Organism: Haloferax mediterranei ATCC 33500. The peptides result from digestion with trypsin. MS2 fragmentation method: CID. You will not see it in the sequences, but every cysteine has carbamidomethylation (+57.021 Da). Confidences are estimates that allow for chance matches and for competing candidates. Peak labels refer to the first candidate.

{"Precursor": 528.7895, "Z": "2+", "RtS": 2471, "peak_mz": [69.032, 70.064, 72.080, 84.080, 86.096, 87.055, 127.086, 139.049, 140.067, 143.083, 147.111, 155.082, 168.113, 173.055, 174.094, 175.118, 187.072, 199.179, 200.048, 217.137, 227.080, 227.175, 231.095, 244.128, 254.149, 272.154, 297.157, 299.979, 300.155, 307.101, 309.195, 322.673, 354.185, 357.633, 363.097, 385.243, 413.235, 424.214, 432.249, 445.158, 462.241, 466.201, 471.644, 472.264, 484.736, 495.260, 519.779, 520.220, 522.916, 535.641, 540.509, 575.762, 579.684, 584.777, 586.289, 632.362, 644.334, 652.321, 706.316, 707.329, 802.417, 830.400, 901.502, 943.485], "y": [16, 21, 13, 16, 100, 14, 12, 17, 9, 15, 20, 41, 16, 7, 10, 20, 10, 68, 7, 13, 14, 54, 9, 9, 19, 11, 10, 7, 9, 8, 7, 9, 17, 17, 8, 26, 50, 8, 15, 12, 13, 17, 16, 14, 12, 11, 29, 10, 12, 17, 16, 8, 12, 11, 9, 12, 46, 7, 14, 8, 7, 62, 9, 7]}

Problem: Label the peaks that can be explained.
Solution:
70.064  P immonium
86.096  L/I immonium
173.055  DG internal
175.118  y1
187.072  GE internal
199.179  a2
227.175  b2
300.155  LGE internal
322.673  y6^2
385.243  a4
413.235  b4
432.249  y4
519.779  parent-H2O^2
644.334  y6
830.400  y8
943.485  y9

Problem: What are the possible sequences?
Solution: ILGEPDGSIR (strong, 95%)

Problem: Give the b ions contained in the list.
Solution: b2 and b4.

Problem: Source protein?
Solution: SgcJ/EcaC family oxidoreductase (HFX_4069, I3R953), residues 74 to 83.

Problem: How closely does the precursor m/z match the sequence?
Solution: Against the calculated m/z of 528.7878, the error is +3.1 ppm.

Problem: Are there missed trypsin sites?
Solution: Missed cleavages: none.